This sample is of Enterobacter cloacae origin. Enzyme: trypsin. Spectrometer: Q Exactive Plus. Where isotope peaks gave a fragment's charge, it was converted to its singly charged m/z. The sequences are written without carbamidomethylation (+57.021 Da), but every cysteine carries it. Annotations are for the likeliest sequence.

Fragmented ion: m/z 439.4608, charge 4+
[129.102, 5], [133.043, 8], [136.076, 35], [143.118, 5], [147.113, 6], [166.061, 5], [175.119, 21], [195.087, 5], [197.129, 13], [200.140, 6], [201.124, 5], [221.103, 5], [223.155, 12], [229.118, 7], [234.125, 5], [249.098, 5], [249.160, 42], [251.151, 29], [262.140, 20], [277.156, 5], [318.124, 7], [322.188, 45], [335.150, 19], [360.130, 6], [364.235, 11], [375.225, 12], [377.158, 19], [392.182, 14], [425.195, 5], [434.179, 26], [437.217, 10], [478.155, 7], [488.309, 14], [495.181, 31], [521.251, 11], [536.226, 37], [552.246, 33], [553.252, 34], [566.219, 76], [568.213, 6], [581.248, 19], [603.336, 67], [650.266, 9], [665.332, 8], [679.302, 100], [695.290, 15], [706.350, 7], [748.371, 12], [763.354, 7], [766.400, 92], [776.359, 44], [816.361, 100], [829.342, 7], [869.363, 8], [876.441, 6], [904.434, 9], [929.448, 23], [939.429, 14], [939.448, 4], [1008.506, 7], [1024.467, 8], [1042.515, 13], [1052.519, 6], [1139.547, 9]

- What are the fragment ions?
  - 175.119: y1+ +R
- 335.150: y2+ +C
- 495.181: y3+ +C
- 566.219: y4+ +A
- 679.302: y5+ +L
- 816.361: y6+ +H
- 929.448: y7+ +L
- 318.124: y2-NH3+
- 478.155: y3-NH3+
- 1139.547: y9-NH3+
- 377.158: b3-H2O+
- 434.179: b4-H2O+
- 581.248: b5-H2O+
- 695.290: b6-H2O+
- 322.188: internal HLA
- 364.235: internal LLH
- 133.043: C(cam) immonium

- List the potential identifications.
  EQHGFNLLHLACCR
Conf.: very high, 99%

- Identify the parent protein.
  Glutathionylspermidine synthase (gsp, A0A157HKM8), residues 167 to 180; number of other genes with the same peptide: 7.